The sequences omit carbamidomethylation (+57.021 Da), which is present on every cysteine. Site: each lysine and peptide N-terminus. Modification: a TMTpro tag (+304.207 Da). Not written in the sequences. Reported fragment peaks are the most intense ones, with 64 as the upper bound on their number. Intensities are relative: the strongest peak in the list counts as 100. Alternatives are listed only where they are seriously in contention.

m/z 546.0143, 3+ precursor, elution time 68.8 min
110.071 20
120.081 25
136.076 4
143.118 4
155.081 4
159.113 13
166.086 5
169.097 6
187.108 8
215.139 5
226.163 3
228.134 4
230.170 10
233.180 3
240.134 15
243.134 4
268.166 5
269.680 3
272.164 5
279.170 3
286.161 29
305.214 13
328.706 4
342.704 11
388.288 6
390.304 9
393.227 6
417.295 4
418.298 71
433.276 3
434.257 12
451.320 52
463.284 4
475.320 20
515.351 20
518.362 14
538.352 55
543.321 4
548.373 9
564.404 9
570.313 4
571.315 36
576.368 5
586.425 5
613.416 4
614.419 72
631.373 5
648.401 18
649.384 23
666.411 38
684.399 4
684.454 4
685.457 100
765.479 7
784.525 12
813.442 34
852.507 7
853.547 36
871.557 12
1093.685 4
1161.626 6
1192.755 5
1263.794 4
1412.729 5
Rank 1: LPVAVSVQSK (confidence 99%)
Modified residues: only the fixed ones; Calculated monoisotopic mass: 1635.0216 Da; Explained intensity: 62%; Backbone bonds with an ion: 9 of 9; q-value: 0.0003; From protein: NAC alpha domain containing (Nacad, A0ABK0L8A8); Location: 1255-1264; Measured neutral mass: 1635.021 Da
Interpreted peaks: {"451.320": "y1", "226.163": "y1++", "538.352": "y2", "269.680": "y2++", "666.411": "y3", "765.479": "y4", "852.507": "y5", "418.298": "b1", "515.351": "b2", "614.419": "b3", "685.457": "b4", "784.525": "b5", "871.557": "b6", "648.401": "y3-H2O", "649.384": "y3-NH3", "853.547": "b6-H2O", "390.304": "a1", "586.425": "a3", "159.113": "int VS-CO", "169.097": "int VS-H2O", "187.108": "int VS", "228.134": "int VQ", "268.166": "int PVA", "305.214": "tag ion"}

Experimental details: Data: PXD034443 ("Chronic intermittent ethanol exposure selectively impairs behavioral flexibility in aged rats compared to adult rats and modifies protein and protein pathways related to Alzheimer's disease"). This sample is of Rattus norvegicus origin. The sample: material: hippocampus; time: young adult (8 weeks old at start); tmt mix: ethanol gavage and water gavage rats; fraction: 18. The sample was digested using trypsin. Spectra were acquired on Q Exactive HF.